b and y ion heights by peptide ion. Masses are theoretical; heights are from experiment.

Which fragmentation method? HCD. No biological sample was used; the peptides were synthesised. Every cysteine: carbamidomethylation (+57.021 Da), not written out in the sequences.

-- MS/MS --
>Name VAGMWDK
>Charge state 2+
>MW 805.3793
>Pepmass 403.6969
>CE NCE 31
147.113 ... 140 [y1]
171.113 ... 300 [b2]
228.134 ... 60 [b3]
262.140 ... 430 [y2]
290.133 ... 30 [y4^2]
448.219 ... 460 [y3]
579.260 ... 100 [y4]
636.281 ... 849 [y5]
707.318 ... 999 [y6]

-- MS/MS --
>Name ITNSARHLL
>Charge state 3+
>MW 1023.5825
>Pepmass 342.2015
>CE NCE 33
132.102 ... 210 [y1]
215.139 ... 40 [b2]
245.186 ... 150 [y2]
348.711 ... 60 [y6^2]
382.245 ... 120 [y3]
390.709 ... 40 [b7^2]
405.733 ... 140 [y7^2]
447.251 ... 60 [b8^2]
456.257 ... 60 [y8^2]
538.346 ... 70 [y4]
609.383 ... 350 [y5]
696.415 ... 999 [y6]
810.458 ... 290 [y7]

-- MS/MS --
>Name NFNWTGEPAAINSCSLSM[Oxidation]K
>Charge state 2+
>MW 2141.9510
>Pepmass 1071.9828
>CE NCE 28
262.119 ... 330 [b2]
294.148 ... 40 [y2]
376.162 ... 350 [b3]
381.180 ... 50 [y3]
562.241 ... 240 [b4]
581.296 ... 40 [y5]
647.810 ... 50 [y12^2]
663.289 ... 40 [b5]
741.327 ... 40 [y6]
828.359 ... 60 [y7]
849.353 ... 280 [b7]
941.427 ... 120 [y17^2]
942.402 ... 320 [y8]
1017.442 ... 50 [b9]
1055.486 ... 240 [y9]
1088.480 ... 40 [b10]
1126.523 ... 200 [y10]
1294.613 ... 999 [y12]
1423.656 ... 70 [y13]
1480.677 ... 230 [y14]
1581.725 ... 160 [y15]

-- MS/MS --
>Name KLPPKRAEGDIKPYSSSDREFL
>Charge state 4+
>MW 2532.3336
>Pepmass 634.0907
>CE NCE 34
132.102 ... 158 [y1]
242.186 ... 421 [b2]
279.170 ... 53 [y2]
546.812 ... 999 [b10^2]
564.314 ... 210 [y4]
600.780 ... 842 [y10^2]
603.354 ... 53 [b11^2]
664.828 ... 158 [y11^2]
721.370 ... 210 [y12^2]
732.375 ... 316 [y19^3]
764.725 ... 789 [y20^3]
766.373 ... 210 [y6]
802.420 ... 53 [y21^3]
853.405 ... 368 [y7]
940.437 ... 842 [y8]
1092.616 ... 368 [b10]
1098.058 ... 53 [y19^2]
1103.500 ... 368 [y9]
1200.553 ... 947 [y10]

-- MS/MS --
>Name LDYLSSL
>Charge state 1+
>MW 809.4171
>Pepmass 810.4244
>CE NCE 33
132.102 ... 20 [y1]
219.134 ... 130 [y2]
229.118 ... 360 [b2]
306.166 ... 60 [y3]
392.182 ... 999 [b3]
419.250 ... 30 [y4]
505.266 ... 60 [b4]
582.313 ... 10 [y5]
592.298 ... 50 [b5]
679.330 ... 10 [b6]

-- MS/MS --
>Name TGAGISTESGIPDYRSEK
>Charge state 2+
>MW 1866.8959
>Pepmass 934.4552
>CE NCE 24
147.113 ... 20 [y1]
159.076 ... 20 [b2]
230.114 ... 20 [b3]
276.155 ... 20 [y2]
287.135 ... 130 [b4]
363.187 ... 40 [y3]
400.219 ... 150 [b5]
487.251 ... 40 [b6]
519.289 ... 30 [y4]
588.299 ... 20 [b7]
682.352 ... 460 [y5]
717.341 ... 80 [b8]
734.849 ... 110 [y13^2]
791.391 ... 50 [y14^2]
797.379 ... 30 [y6]
804.373 ... 40 [b9]
819.902 ... 120 [y15^2]
855.421 ... 90 [y16^2]
861.395 ... 150 [b10]
883.931 ... 40 [y17^2]
894.432 ... 999 [y7]
974.479 ... 340 [b11]
1007.516 ... 50 [y8]
1064.537 ... 140 [y9]
1151.569 ... 180 [y10]
1186.559 ... 100 [b13]
1280.612 ... 90 [y11]
1349.622 ... 20 [b14]
1381.659 ... 120 [y12]
1468.691 ... 240 [y13]
1505.723 ... 20 [b15]